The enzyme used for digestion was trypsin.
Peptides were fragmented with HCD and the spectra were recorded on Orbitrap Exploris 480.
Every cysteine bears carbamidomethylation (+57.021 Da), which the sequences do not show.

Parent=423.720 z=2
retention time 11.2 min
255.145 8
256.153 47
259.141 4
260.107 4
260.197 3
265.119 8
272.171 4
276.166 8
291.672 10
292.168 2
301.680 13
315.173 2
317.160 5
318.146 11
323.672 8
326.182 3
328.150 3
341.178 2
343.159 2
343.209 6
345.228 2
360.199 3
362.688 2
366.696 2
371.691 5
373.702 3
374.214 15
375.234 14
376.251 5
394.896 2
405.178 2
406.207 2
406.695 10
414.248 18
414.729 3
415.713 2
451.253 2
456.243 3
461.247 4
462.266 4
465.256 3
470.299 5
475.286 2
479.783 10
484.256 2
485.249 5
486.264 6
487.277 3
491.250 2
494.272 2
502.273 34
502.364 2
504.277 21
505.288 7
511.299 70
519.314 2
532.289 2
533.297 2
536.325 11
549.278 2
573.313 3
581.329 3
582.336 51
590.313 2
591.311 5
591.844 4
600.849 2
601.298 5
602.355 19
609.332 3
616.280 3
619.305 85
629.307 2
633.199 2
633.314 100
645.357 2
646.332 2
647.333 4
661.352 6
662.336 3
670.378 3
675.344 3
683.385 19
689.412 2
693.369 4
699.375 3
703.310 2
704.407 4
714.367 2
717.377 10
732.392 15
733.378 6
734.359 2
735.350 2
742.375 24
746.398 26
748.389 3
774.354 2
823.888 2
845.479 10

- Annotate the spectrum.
  y2: 276.166
y3: 375.234
y4: 504.277
y5: 619.305
y6: 732.392
y6++: 366.696
b3: 343.159
y2-NH3: 259.141
y4-H2O: 486.264
y5-H2O: 601.298

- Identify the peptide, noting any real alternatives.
  NLDEVTR
Probability correct: 0.98
Runners-up: none close

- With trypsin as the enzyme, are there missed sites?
  None.

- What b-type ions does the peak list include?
  b3.

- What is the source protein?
  Small ribosomal subunit protein bS6 (rpsF, A0AAE6G2Z7), residues 90 to 96.

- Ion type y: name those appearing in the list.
  y2, y3, y4, y5 and y6.